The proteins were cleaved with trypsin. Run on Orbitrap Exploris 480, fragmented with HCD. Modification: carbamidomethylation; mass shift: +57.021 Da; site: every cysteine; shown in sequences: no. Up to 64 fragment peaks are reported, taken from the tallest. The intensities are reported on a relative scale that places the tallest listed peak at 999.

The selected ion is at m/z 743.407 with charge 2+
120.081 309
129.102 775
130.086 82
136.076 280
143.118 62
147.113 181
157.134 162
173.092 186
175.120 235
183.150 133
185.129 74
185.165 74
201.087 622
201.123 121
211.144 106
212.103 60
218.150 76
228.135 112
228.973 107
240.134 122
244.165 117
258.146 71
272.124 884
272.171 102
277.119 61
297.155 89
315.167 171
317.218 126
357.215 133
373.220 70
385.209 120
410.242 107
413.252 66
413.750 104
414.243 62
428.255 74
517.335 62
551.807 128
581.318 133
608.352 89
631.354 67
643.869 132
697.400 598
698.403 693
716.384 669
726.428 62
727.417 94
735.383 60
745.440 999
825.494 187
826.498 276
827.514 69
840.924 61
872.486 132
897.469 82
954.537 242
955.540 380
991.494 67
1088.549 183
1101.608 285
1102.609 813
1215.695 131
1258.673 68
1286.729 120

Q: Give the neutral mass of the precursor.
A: 1484.799 Da [(m/z − 1.00728) × 2].

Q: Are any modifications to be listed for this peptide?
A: No modifications to list.

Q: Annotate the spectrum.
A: 120.081 immonium F | 173.092 a2 | 175.120 y1 | 201.087 b2 | 272.124 b3 | 272.171 y2 | 357.215 a4 | 373.220 y3 | 385.209 b4 | 413.252 y7²⁺ | 697.400 y6 | 825.494 y7 | 954.537 y8 | 1101.608 y9

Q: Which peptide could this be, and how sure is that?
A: AEAIFEKPNITPR [99%]

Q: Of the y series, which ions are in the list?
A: y1, y2, y3, y6, y7, y8 and y9.

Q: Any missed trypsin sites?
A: None were missed.

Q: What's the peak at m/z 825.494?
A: m/z: 825.494 | Ion: y7 | Description: the last 7 residues (KPNITPR), charge 1+